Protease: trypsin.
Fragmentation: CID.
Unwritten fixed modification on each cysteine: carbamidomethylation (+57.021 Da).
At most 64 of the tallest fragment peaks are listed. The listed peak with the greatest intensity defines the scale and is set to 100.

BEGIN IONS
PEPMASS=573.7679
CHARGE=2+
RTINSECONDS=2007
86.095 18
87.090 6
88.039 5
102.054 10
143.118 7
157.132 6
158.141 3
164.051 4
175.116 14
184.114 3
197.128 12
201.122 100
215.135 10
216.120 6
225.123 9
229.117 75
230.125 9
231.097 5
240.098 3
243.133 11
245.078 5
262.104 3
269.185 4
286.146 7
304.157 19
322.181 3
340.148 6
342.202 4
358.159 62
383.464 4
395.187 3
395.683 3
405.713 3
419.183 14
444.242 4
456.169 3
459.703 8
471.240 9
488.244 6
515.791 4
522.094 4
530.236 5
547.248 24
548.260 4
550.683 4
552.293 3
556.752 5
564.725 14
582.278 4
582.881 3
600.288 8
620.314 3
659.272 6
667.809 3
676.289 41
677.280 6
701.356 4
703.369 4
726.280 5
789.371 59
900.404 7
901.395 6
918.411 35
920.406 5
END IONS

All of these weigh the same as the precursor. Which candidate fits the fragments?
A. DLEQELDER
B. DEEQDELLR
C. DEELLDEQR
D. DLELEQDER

Option: D; peptide: DLELEQDER. b and y ion matches: 9 for A, 2 for B, 4 for C and 13 for D.

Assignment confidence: 99%
Ions assigned:
a2	201.12
b2	229.12
b3	358.16
y6	789.37
y5	676.29
y7	918.41
y4	547.25
y2	304.16
immonium L/I	86.10
y1	175.12
y3	419.18
LE internal	243.13
immonium E	102.05
LE-H2O internal	225.12
b4	471.24
b5	600.29
y7 2+	459.70
y7-H2O	900.40
y2-H2O	286.15
y7-NH3	901.40
b3-H2O	340.15
y5-NH3	659.27
a1	88.04
b5-H2O	582.28
y6 2+	395.19